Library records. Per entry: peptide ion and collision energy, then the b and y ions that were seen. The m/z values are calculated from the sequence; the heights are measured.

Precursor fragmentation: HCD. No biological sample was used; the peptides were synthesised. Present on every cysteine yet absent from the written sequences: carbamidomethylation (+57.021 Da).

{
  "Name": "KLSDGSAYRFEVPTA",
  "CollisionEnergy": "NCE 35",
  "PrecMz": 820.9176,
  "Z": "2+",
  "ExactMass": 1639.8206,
  "mz_array": [288.155, 1197.590, 1399.649, 1254.611, 627.809, 191.103, 1353.680, 242.186, 677.344, 663.335, 444.245, 1053.536, 1312.617, 1512.733, 725.870, 982.499, 1140.568, 329.218, 387.224, 776.394, 659.336, 819.436, 489.754, 588.299, 978.500, 1125.569],
  "intensity_array": [100, 39, 39, 35, 32, 28, 21, 18, 18, 17, 14, 10, 10, 10, 8, 7, 7, 6, 6, 6, 4, 4, 3, 3, 3, 1],
  "assignment": ["y3", "y11", "y13", "b11", "b11^2", "y2", "b12", "b2", "b12^2", "y6", "b4", "y9", "y12", "y14", "b13^2", "y8", "y10", "b3", "y4", "b14^2", "b7", "y7", "b9^2", "b6", "b9", "b10"]
}

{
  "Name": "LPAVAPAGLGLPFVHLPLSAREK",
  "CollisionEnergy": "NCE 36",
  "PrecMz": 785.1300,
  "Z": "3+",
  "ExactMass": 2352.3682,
  "mz_array": [800.462, 1393.795, 1050.605, 211.144, 282.181, 913.547, 951.552, 697.401, 381.250, 847.504, 987.070, 1149.674, 147.113, 452.287, 782.454, 867.507, 590.326, 961.567, 677.398, 1296.742, 1563.901, 903.025],
  "intensity_array": [100, 74, 39, 36, 36, 28, 25, 19, 13, 10, 10, 9, 8, 7, 7, 7, 6, 6, 5, 5, 4, 3],
  "assignment": ["y7", "y12", "y9", "b2", "b3", "y8", "y18^2", "y12^2", "b4", "b10", "y19^2", "y10", "y1", "b5", "y14^2", "y16^2", "y5", "b20^2", "b8", "y11", "y14", "y17^2"]
}

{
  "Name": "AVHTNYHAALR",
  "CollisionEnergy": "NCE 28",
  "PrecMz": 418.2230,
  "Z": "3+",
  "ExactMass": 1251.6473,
  "mz_array": [430.277, 541.778, 473.249, 359.240, 567.336, 284.172, 844.442, 308.172, 686.326, 945.490, 171.113, 175.119, 730.399, 365.703, 422.725, 288.203, 447.714, 523.262, 591.312, 409.219],
  "intensity_array": [100, 91, 58, 35, 25, 24, 18, 15, 15, 15, 13, 13, 11, 9, 9, 5, 5, 5, 4, 2],
  "assignment": ["y4", "y9^2", "y8^2", "y3", "y5", "y5^2", "y7", "b3", "b6", "y8", "b2", "y1", "y6", "y6^2", "y7^2", "y2", "b8^2", "b5", "y10^2", "b4"]
}

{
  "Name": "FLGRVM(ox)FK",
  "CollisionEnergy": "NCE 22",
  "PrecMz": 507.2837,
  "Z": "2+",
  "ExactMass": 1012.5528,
  "mz_array": [753.408, 867.455, 261.160, 720.386, 147.113, 433.749, 294.181, 474.282, 377.207, 866.492, 573.351],
  "intensity_array": [100, 46, 36, 32, 25, 25, 22, 14, 13, 8, 4],
  "assignment": ["y6", "b7", "b2", "b6", "y1", "y7^2", "y2", "b4", "y6^2", "y7", "b5"]
}

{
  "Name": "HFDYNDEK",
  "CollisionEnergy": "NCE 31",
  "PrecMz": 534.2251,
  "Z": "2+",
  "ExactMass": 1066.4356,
  "mz_array": [792.295, 285.135, 930.384, 783.316, 276.155, 147.113, 668.289, 400.162, 921.337, 563.225, 677.268, 391.182, 505.225, 396.651, 339.138],
  "intensity_array": [100, 99, 93, 73, 69, 46, 35, 32, 25, 19, 19, 14, 13, 3, 2],
  "assignment": ["b6", "b2", "y7", "y6", "y2", "y1", "y5", "b3", "b7", "b4", "b5", "y3", "y4", "b6^2", "b5^2"]
}

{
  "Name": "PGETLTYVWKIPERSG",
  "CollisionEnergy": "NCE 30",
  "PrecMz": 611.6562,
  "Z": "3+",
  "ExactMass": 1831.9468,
  "mz_array": [545.268, 868.454, 658.352, 786.447, 775.422, 972.526, 155.081, 284.124, 861.435, 762.367, 839.944, 724.898, 486.767, 668.356, 1071.595, 385.172, 599.304, 644.850, 693.377, 273.138, 319.172, 617.833, 393.727, 1234.658, 163.071],
  "intensity_array": [100, 48, 46, 29, 22, 22, 18, 17, 13, 11, 10, 9, 8, 8, 8, 7, 7, 6, 6, 4, 4, 4, 3, 3, 2],
  "assignment": ["y5", "y15^2", "y6", "y7", "y13^2", "y8", "b2", "b3", "b8", "b7", "y14^2", "y12^2", "y8^2", "y11^2", "y9", "b4", "b6", "b11^2", "b12^2", "y5^2", "y3", "y10^2", "y7^2", "y10", "y2"]
}